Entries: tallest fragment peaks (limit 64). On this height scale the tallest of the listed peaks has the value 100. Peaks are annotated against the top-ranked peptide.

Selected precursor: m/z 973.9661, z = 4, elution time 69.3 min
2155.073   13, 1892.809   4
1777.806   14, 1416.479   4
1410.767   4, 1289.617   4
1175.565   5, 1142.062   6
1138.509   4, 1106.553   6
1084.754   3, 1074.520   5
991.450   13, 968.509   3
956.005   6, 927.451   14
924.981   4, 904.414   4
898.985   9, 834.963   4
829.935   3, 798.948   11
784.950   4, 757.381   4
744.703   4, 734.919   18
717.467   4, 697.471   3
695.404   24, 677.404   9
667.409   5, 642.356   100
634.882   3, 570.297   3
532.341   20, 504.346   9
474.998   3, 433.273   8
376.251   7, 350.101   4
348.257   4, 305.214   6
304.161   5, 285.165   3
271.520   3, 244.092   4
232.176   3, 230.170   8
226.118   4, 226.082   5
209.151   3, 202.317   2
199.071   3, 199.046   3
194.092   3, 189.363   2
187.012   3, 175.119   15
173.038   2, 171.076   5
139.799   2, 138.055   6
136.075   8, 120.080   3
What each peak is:
| m/z | ion |
|---|---|
| 175.119 | y1 +R |
| 304.161 | y2 +E |
| 642.356 | y5 +PQL |
| 757.381 | y6 +D |
| 904.414 | y7 +M(ox) |
| 991.450 | y8 +S |
| 1138.509 | y9 +F |
| 376.251 | b1 +(tmtpro)-A |
| 433.273 | b2 +G |
| 532.341 | b3 +V |
| 695.404 | b4 +Y |
| 677.404 | b7^2+ +PEK(tmtpro) |
| 734.919 | b8^2+ +D |
| 798.948 | b9^2+ +Q |
| 898.985 | b11^2+ +AE |
| 956.005 | b12^2+ +N |
| 2155.073 | b14 +ED |
| 1106.553 | b15^2+ +G |
| 1142.062 | b16^2+ +A |
| 927.451 | y8-CH4SO |
| 1074.520 | y9-CH4SO |
| 1175.565 | y10-CH4SO |
| 1289.617 | y11-CH4SO |
| 348.257 | a1 |
| 504.346 | a3 |
| 667.409 | a4 |
| 226.118 | internal PQ |
| 244.092 | internal DQ |
| 350.101 | internal SM(ox)D |
| 120.080 | immonium F |
| 136.075 | immonium Y |
| 305.214 | intact tag |
Putative peptide: (tmtpro)-AGVYPEK(tmtpro)DQAENEDGAQENTFSM(ox)DPQLER
P(correct): 99%
Molecular formula: C152[13C]14H256N40[15N]4O61S
Theoretical neutral mass: 3891.8354 Da
Precursor error: -0.0 ppm
Explained intensity: 74%
From protein: Dynamin-2 (Dnm2, P39054)
Protein positions: 623-651
Measured neutral mass: 3891.835 Da
Residues whose order the peaks leave open: P5-K7, A10-E11, E13-D14, Q17-T20, P25-L27

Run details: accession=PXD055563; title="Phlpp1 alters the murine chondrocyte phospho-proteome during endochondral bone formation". The sample analysed here came from Mus musculus. Cell lysis in SDS/TEAB, S-trap trypsin digestion, TMTpro labelling, basic pH fractionation into 12 concatenated fractions; part analysed as total proteome, rest Fe-NTA phosphopeptide enriched; nanoLC C18 120 min gradient, Orbitrap Eclipse DDA. Sample conditions: material: chondrocytes; extract: total protein (unenriched); fraction: 04. The protease here was trypsin.